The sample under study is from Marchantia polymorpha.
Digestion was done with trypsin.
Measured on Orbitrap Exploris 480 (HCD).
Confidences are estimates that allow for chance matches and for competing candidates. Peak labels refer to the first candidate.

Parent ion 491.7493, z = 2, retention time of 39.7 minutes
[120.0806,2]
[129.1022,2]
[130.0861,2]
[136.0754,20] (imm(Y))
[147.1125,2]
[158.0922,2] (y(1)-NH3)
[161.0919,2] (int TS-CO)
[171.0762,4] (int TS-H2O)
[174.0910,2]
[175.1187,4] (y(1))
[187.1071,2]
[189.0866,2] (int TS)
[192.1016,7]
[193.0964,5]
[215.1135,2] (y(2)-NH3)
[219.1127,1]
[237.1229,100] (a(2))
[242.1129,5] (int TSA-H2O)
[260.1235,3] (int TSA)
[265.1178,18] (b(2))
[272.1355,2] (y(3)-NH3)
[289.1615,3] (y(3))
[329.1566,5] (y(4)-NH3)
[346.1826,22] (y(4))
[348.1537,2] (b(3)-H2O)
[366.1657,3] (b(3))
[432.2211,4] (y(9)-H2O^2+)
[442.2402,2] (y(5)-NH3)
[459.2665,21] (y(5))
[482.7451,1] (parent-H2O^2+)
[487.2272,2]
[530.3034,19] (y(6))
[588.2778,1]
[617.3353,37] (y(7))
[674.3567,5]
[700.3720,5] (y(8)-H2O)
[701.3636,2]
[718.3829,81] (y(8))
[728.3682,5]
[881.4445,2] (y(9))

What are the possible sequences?
TYTSALGGGR - very strong

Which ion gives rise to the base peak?
The signal at m/z 237.1229 is annotated a(2): the first 2 residues (TY), charge 1+, minus CO.

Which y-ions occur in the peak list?
y1, y3, y4, y5, y6, y7, y8 and y9.